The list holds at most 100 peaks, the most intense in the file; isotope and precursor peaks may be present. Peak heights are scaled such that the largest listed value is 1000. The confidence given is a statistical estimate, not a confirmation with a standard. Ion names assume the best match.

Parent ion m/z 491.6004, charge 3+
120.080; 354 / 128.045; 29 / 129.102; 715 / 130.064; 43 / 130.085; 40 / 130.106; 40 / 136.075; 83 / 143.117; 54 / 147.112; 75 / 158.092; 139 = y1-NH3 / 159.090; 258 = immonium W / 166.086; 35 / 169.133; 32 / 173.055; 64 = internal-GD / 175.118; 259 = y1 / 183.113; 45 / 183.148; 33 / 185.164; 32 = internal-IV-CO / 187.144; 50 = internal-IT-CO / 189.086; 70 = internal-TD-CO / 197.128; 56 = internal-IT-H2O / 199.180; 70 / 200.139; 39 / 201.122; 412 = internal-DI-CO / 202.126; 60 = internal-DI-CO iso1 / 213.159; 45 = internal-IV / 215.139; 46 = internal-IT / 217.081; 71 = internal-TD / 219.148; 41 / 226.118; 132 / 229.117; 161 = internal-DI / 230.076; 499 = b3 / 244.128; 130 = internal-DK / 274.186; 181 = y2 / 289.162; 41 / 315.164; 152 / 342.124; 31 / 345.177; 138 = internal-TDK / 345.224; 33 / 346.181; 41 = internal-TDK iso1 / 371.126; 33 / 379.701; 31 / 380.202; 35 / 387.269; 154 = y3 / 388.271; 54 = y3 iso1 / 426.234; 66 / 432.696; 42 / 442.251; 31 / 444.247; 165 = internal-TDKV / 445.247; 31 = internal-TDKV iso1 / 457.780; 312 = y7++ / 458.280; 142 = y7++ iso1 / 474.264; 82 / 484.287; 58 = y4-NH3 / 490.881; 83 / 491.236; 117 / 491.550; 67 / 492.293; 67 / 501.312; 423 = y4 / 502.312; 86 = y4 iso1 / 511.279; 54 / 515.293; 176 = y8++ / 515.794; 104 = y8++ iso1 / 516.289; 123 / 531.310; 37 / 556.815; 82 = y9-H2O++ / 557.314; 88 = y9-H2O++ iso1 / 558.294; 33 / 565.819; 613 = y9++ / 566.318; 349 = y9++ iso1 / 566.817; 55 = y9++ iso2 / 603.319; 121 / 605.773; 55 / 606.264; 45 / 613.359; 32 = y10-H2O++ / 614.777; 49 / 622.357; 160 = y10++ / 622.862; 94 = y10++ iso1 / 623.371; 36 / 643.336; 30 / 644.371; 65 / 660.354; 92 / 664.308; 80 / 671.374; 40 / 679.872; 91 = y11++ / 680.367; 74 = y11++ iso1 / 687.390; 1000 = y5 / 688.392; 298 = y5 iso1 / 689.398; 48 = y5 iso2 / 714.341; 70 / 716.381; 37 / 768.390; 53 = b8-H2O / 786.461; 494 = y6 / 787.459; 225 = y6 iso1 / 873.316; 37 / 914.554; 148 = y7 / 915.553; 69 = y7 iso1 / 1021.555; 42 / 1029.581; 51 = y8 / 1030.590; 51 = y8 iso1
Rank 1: GGDITDKVWNIVR
Probability correct: 0.99
Elemental formula: C65H105N19O20
From protein: Protein zwilch homolog (zwl-1, Q95XP9)
Position in protein: 357-369
Observed mass: 1471.779 Da
Order not fixed by the main ion series: none

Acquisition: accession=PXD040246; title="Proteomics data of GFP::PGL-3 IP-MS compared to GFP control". The material is from Caenorhabditis elegans. Sample conditions: material: embryos; treatment: heat stress (26 °C); extract: GFP-Trap immunoprecipitation. Proteins were cut into peptides with trypsin. The mass spectrometer used was Orbitrap Exploris 480, with HCD as the fragmentation method.